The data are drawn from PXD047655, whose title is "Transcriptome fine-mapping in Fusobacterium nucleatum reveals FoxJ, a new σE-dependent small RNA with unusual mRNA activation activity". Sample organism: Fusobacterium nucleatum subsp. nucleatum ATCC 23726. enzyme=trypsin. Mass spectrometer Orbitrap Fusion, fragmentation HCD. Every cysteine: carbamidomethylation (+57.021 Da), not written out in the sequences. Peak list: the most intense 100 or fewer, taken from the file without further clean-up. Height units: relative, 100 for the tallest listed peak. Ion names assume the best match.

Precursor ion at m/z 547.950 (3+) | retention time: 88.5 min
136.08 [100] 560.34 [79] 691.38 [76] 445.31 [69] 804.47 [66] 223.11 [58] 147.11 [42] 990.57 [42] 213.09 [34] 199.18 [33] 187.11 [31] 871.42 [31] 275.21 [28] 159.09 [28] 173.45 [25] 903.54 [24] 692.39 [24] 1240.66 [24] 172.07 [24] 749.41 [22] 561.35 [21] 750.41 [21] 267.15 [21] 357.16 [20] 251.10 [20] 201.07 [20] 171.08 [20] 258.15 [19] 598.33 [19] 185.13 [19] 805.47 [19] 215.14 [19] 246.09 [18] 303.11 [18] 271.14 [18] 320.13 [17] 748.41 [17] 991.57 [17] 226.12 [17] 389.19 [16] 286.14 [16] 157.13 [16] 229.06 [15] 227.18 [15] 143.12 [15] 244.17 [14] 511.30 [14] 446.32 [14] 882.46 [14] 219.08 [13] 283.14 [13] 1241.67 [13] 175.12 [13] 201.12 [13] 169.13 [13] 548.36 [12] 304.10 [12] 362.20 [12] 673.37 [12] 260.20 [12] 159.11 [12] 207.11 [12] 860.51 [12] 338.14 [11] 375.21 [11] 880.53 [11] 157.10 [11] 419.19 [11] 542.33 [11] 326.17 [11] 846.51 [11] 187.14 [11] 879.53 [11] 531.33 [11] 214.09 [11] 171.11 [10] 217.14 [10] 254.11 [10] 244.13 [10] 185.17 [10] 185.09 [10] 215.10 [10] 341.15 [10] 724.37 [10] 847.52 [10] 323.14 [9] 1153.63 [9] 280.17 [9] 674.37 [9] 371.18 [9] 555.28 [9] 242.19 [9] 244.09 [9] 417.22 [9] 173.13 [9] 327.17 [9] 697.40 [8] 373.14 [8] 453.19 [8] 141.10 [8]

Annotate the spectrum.
147.11 (y1 +K); 275.21 (y2 +K); 445.31 (y4 +GL); 560.34 (y5 +N[Deamidated]); 691.38 (y6 +M); 804.47 (y7 +L); 903.54 (y8 +V); 990.57 (y9 +S); 1153.63 (y10 +Y); 1240.66 (y11 +S); 246.09 (b2 +MN); 303.11 (b3 +G); 229.06 (b2-NH3); 226.12 (internal-GVS-H2O); 244.13 (internal-GVS); 271.14 (internal-NGV); 286.14 (internal-N[Deamidated]GL); 304.10 (internal-MN[Deamidated]G); 320.13 (internal-SYS-H2O); 338.14 (internal-SYS); 136.08 (Imm-Y); 446.32 (y4 M+1); 561.35 (y5 M+1); 692.39 (y6 M+1); 805.47 (y7 M+1); 991.57 (y9 M+1); 1241.67 (y11 M+1)

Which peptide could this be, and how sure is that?
#1 MNGVSYSVLMN[Deamidated]GLKK	almost certain

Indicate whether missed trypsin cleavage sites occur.
Uncut after K14; total 1.

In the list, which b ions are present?
b2 and b3.

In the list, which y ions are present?
y1, y2, y4, y5, y6, y7, y8, y9, y10 and y11.

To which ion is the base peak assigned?
Peak m/z 136.08 -> Imm-Y: the immonium ion of tyrosine.